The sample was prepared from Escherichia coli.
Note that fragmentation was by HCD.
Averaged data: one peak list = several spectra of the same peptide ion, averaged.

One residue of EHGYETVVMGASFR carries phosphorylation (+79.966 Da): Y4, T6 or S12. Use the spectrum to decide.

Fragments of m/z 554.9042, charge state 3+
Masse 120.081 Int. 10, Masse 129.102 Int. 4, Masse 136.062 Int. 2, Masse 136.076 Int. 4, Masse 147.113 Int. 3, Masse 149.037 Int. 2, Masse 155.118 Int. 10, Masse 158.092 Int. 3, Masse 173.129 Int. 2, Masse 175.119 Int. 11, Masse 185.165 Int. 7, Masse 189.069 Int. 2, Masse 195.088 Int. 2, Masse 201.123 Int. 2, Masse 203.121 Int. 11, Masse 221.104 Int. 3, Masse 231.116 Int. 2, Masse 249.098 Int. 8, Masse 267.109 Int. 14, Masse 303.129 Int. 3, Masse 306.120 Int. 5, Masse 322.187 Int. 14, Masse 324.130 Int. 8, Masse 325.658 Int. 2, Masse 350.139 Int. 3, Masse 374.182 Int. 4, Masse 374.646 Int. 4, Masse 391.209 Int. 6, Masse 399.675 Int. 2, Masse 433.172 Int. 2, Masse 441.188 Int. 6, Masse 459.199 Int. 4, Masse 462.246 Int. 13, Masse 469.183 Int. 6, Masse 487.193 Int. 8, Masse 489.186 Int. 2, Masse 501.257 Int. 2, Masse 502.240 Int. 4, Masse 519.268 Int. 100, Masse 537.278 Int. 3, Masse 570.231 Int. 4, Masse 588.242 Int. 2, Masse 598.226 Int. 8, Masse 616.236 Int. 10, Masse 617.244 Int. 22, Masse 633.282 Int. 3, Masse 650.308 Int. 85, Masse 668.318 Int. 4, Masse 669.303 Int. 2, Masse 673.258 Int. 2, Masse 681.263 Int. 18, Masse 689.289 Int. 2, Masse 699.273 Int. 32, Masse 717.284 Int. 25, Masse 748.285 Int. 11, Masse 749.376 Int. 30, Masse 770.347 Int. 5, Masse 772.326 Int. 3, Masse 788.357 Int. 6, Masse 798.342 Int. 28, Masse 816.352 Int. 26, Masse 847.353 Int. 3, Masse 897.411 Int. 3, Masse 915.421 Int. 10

Judged by y5 at 617.244, b6 at 717.284 and b7 at 816.352, the fit is to S12 and not to T6. Take y5 at 617.244, b6 at 717.284 and b7 at 816.352: this evidence fits S12 and not Y4. The modification is placed on S12, which gives EHGYETVVMGAS(+79.97)FR.

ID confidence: confident
Marked peaks: 519.268 is y5-H3PO4; 650.308 is y6-H3PO4; 699.273 is b6-H2O; 749.376 is y7-H3PO4; 798.342 is b7-H2O; 816.352 is b7; 717.284 is b6; 617.244 is y5; 322.187 is y2; 267.109 is b2; 462.246 is y4-H3PO4; 748.285 is y6; 203.121 is int(VM-CO); 175.119 is y1; 120.081 is F immonium; 915.421 is b8; 616.236 is b5; 249.098 is b2-H2O; 487.193 is b4; 598.226 is b5-H2O; 324.130 is b3; 469.183 is b4-H2O; 788.357 is a7; 391.209 is y3-H3PO4; 306.120 is b3-H2O; 136.076 is Y immonium; 374.646 is y6 2+; 459.199 is a4; 350.139 is b6-H2O 2+; 847.353 is y7; 897.411 is b8-H2O; 158.092 is y1-NH3; 231.116 is int(VM); 588.242 is a5; 399.675 is b7-H2O 2+; 201.123 is int(TV); 195.088 is int(HG); 173.129 is int(TV-CO); 325.658 is y6-H3PO4 2+; 689.289 is a6; 489.186 is y3; 189.069 is int(MG)